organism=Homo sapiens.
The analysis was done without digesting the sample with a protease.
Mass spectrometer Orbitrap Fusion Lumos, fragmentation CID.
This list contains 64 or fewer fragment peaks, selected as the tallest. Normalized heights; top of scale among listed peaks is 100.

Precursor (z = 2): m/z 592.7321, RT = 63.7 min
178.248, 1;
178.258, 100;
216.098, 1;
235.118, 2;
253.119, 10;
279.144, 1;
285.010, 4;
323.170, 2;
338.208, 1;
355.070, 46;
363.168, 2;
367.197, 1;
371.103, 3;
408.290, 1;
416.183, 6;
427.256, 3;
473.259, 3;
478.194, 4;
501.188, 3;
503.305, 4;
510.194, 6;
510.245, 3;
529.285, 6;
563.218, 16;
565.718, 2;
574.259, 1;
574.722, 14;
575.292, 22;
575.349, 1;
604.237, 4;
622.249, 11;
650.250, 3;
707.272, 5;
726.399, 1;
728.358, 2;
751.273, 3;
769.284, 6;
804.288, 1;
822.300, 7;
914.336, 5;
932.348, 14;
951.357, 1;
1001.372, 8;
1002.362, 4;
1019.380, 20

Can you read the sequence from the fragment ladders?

At charge 2+, a precursor m/z of 592.7321 gives a neutral mass of 1183.450 Da.

Here is the y series, read from the C-terminus and starting from water plus a proton (19.018):
y2 253.119: +234.101 = a gap that may be A + Y, or F + S, or H + P (this step gives no order)
y3 416.183: +163.064 = Y
y4 563.218: +147.035 = M(+15.99)
y5 650.250: +87.032 = S
y6 707.272: +57.022 = G
y7 822.300: +115.028 = D
From the last y ion up to MH+: 362.16 = a gap of unknown composition

b ladder as read from the N-terminus, with a proton (1.007) as the base:
b2 216.098: +215.091 = a gap that may be N + T, or Q + S (this step gives no order)
b3 363.168: +147.070 = F
b4 478.194: +115.026 = D
b6 622.249: +144.055 = a gap that may be G + S (this step gives no order)
b7 769.284: +147.035 = M(+15.99)
b8 932.348: +163.064 = Y
b9 1019.380: +87.032 = S
What remains between the final b ion and the whole peptide (MH+, less water)? 147.07 = F

These singly charged ions give only part of the sequence: (215.091 Da)FDGSM[+15.9949]YSF.

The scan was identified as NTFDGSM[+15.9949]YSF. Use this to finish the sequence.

The gap of 215.091 is NT, calculated 215.091.
Calculated mass 1183.449 Da; observed 1183.450 Da.

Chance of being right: 99%
Assigned peaks:
b2 216.098
y2 253.119
b3 363.168
y3 416.183
b4 478.194
y4 563.218
b6-18 604.237
b6 622.249
y5 650.250
y6 707.272
b7-18 751.273
b7 769.284
y7-18 804.288
y7 822.300
b8-18 914.336
b8 932.348
y8-18 951.357
b9-18 1001.372
b9-17 1002.362
b9 1019.380